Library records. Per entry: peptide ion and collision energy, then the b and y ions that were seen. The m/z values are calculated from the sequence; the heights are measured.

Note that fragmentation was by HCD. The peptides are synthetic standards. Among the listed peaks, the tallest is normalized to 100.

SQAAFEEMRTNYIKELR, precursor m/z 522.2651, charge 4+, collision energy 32
peak_mz = 175.12 I = 15 ion = y1
peak_mz = 216.10 I = 61 ion = b2
peak_mz = 273.17 I = 5 ion = y4++
peak_mz = 287.14 I = 11 ion = b3
peak_mz = 288.20 I = 8 ion = y2
peak_mz = 329.72 I = 3 ion = y5++
peak_mz = 358.17 I = 2 ion = b4
peak_mz = 411.25 I = 3 ion = y6++
peak_mz = 417.25 I = 13 ion = y3
peak_mz = 441.91 I = 8 ion = y10+++
peak_mz = 484.93 I = 5 ion = y11+++
peak_mz = 505.24 I = 20 ion = b5
peak_mz = 527.94 I = 14 ion = y12+++
peak_mz = 545.34 I = 40 ion = y4
peak_mz = 576.96 I = 80 ion = y13+++
peak_mz = 596.84 I = 6 ion = y9++
peak_mz = 600.64 I = 47 ion = y14+++
peak_mz = 624.32 I = 47 ion = y15+++
peak_mz = 658.42 I = 13 ion = y5
peak_mz = 662.36 I = 29 ion = y10++
peak_mz = 726.89 I = 51 ion = y11++
peak_mz = 791.41 I = 100 ion = y12++
peak_mz = 821.49 I = 4 ion = y6
peak_mz = 864.94 I = 73 ion = y13++
peak_mz = 900.46 I = 18 ion = y14++
peak_mz = 1050.47 I = 4 ion = b9

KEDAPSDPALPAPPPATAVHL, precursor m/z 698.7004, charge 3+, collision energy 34
peak_mz = 132.10 I = 7 ion = y1
peak_mz = 258.14 I = 3 ion = b2
peak_mz = 269.16 I = 57 ion = y2
peak_mz = 354.71 I = 11 ion = y7++
peak_mz = 368.23 I = 3 ion = y3
peak_mz = 373.17 I = 3 ion = b3
peak_mz = 403.23 I = 43 ion = y8++
peak_mz = 420.69 I = 15 ion = b8++
peak_mz = 439.27 I = 2 ion = y4
peak_mz = 444.21 I = 7 ion = b4
peak_mz = 451.76 I = 100 ion = y9++
peak_mz = 456.21 I = 2 ion = b9++
peak_mz = 512.75 I = 4 ion = b10++
peak_mz = 535.80 I = 3 ion = y11++
peak_mz = 540.31 I = 4 ion = y5
peak_mz = 541.26 I = 2 ion = b5
peak_mz = 561.28 I = 2 ion = b11++
peak_mz = 611.35 I = 2 ion = y6
peak_mz = 628.29 I = 2 ion = b6
peak_mz = 708.40 I = 22 ion = y7
peak_mz = 743.32 I = 31 ion = b7
peak_mz = 805.46 I = 32 ion = y8
peak_mz = 840.37 I = 2 ion = b8
peak_mz = 861.46 I = 2 ion = y18++
peak_mz = 902.51 I = 46 ion = y9
peak_mz = 911.41 I = 40 ion = b9
peak_mz = 918.98 I = 5 ion = y19++
peak_mz = 973.55 I = 4 ion = y10
peak_mz = 983.50 I = 4 ion = y20++
peak_mz = 1024.49 I = 28 ion = b10
peak_mz = 1070.60 I = 13 ion = y11
peak_mz = 1192.58 I = 5 ion = b12

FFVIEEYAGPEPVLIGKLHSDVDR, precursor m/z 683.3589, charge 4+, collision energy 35
peak_mz = 175.12 I = 28 ion = y1
peak_mz = 195.11 I = 1 ion = y3++
peak_mz = 290.15 I = 2 ion = y2
peak_mz = 295.14 I = 90 ion = b2
peak_mz = 364.67 I = 6 ion = y6++
peak_mz = 389.21 I = 17 ion = y3
peak_mz = 394.21 I = 32 ion = b3
peak_mz = 483.61 I = 23 ion = y13+++
peak_mz = 485.26 I = 4 ion = y8++
peak_mz = 504.24 I = 5 ion = y4
peak_mz = 507.30 I = 4 ion = b4
peak_mz = 513.77 I = 23 ion = y9++
peak_mz = 558.98 I = 8 ion = y15+++
peak_mz = 570.31 I = 25 ion = y10++
peak_mz = 577.98 I = 8 ion = y16+++
peak_mz = 591.27 I = 17 ion = y5
peak_mz = 601.66 I = 2 ion = y17+++
peak_mz = 626.85 I = 40 ion = y11++
peak_mz = 636.34 I = 5 ion = b5
peak_mz = 676.39 I = 10 ion = y12++
peak_mz = 724.91 I = 100 ion = y13++
peak_mz = 728.33 I = 25 ion = y6
peak_mz = 765.38 I = 11 ion = b6
peak_mz = 789.44 I = 7 ion = y14++
peak_mz = 837.96 I = 18 ion = y15++
peak_mz = 841.42 I = 20 ion = y7
peak_mz = 866.47 I = 34 ion = y16++
peak_mz = 901.99 I = 15 ion = y17++
peak_mz = 928.45 I = 4 ion = b7
peak_mz = 969.51 I = 5 ion = y8
peak_mz = 983.52 I = 8 ion = y18++
peak_mz = 1026.53 I = 36 ion = y9
peak_mz = 1048.04 I = 4 ion = y19++
peak_mz = 1056.50 I = 3 ion = b9
peak_mz = 1112.57 I = 4 ion = y20++
peak_mz = 1139.62 I = 15 ion = y10
peak_mz = 1252.70 I = 9 ion = y11
peak_mz = 1351.77 I = 2 ion = y12
peak_mz = 1448.82 I = 6 ion = y13